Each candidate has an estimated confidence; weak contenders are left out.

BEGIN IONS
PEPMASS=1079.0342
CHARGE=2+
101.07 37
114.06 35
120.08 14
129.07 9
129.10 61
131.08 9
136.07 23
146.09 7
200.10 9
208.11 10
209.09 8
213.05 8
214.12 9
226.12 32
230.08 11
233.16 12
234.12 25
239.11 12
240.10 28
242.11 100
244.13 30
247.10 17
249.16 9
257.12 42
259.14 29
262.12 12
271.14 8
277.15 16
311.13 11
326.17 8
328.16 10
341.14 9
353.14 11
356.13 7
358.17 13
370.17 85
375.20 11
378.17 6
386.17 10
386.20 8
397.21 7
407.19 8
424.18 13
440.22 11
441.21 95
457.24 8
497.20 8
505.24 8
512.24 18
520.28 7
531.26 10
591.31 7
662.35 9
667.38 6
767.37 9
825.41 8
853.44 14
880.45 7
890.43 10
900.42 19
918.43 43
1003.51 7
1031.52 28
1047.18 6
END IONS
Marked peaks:
247.10  y2 +NN
114.06  b1 +[Acetyl]-A
242.11  b2 +Q
370.17  b3 +Q
441.21  b4 +A
512.24  b5 +A
918.43  b8 +DKY
1031.52  b9 +L
230.08  y2-NH3
353.14  b3-NH3
424.18  b4-NH3
900.42  b8-H2O
890.43  b15-H2O++
214.12  a2
1003.51  a9
200.10  int(QA)
234.12  int(NF-CO)
244.13  int(DK)
249.16  int(YL-CO)
257.12  int(QQ)
262.12  int(NF)
271.14  int(QAA)
277.15  int(YL)
328.16  int(QQA)
358.17  int(DKN)
375.20  int(NFI)
378.17  int(YVD)
386.17  int(QAAD)
386.20  int(AADK)
407.19  int(DKY)
440.22  int(YLY)
457.24  int(VDKN)
505.24  int(DKNF)
520.28  int(DKYL)
101.07  immonium Q
120.08  immonium F
136.07  immonium Y
Sequence: [Acetyl]-AQQAADKYLYVDKNFINN (confidence 0.90)
Modifications: acetylation on the N-terminus; Precursor mass error: +0.0 ppm; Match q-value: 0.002

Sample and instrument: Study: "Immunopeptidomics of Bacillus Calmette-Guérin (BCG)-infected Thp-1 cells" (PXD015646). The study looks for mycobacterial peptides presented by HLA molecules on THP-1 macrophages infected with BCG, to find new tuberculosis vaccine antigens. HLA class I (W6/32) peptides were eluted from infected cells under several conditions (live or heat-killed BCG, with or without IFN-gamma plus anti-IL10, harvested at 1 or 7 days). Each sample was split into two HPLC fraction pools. Recorded for this sample: organism: Homo sapiens infected with Mycobacterium bovis BCG; strain: THP-1; material: macrophage-like cells (PMA-differentiated); treatment: infection with BCG-GFP; extract: HLA class I-bound peptides (W6/32 immunoprecipitation); fraction: pooled odd HPLC fractions. Protease: none. Spectra were acquired on Orbitrap Fusion Lumos.